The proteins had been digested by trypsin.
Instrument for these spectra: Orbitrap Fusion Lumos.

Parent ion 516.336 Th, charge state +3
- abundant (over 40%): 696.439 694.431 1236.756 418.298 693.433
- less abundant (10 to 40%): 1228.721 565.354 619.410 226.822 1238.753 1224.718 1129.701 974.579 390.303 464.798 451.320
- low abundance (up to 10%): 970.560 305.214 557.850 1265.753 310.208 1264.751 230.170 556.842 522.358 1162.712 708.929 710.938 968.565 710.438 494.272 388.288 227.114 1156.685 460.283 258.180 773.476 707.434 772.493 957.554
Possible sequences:
1) (+304.21)-LPLGSRPAK(+304.21) | confident, 99%
Formula: C58[13C]14H125N15[15N]4O17 | Theoretical neutral mass: 1545.9852 Da | Measured neutral mass: 1545.986 Da
Assigned peaks: [(451.320, "y1+"), (522.358, "y2+"), (619.410, "y3+"), (310.208, "y3++"), (460.283, "y6++"), (1129.701, "y8+"), (565.354, "y8++"), (418.298, "b1+"), (772.493, "b5+"), (464.798, "b6++"), (556.842, "y8-NH3++"), (390.303, "a1+"), (305.214, "cleaved tag")]